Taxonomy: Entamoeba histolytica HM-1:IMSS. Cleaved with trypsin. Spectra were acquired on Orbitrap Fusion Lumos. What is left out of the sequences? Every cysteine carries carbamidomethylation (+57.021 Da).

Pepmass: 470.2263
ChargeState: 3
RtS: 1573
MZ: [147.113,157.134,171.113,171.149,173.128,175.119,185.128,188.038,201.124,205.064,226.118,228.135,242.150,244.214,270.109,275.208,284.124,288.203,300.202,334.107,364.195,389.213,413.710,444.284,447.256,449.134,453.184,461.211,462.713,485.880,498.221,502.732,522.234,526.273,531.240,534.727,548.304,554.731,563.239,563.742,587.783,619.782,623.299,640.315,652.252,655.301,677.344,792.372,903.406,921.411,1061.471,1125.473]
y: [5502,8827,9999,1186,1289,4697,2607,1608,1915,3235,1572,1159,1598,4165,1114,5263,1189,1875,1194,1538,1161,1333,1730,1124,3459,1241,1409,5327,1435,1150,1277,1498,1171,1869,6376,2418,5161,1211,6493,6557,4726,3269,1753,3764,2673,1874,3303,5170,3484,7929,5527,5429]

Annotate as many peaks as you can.
y1 147.113, y2 275.208, y4 447.256, y5 548.304, y6 677.344, y7 792.372, y8 921.411, y8²⁺ 461.211, y9²⁺ 534.727, y10 1125.473, y10²⁺ 563.239, y11²⁺ 619.782, y12²⁺ 655.301, b2 171.113, y8-H2O 903.406, y9-CH4SO²⁺ 502.732, y10-CH4SO 1061.471, y10-CH4SO²⁺ 531.240, y10-NH3²⁺ 554.731, y11-CH4SO²⁺ 587.783, y12-CH4SO²⁺ 623.299, AL-CO internal 157.134, AL internal 185.128, GM(+15.99) internal 205.064, ALG internal 242.150, GM(+15.99)E internal 334.107, GM(+15.99)ED internal 449.134, y10²⁺ M+1 563.742

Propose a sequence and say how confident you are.
VALGM(+15.99)EDETGDKK
Assignment confidence: 0.99

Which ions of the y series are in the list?
y1, y2, y4, y5, y6, y7, y8, y9, y10, y11 and y12.

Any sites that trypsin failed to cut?
1 altogether: after K12.

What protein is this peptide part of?
small monomeric GTPase (EHI_192450, C4M1G5), residues 178 to 190.

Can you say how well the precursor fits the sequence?
The calculated m/z is 470.2257, so the error is +1.4 ppm.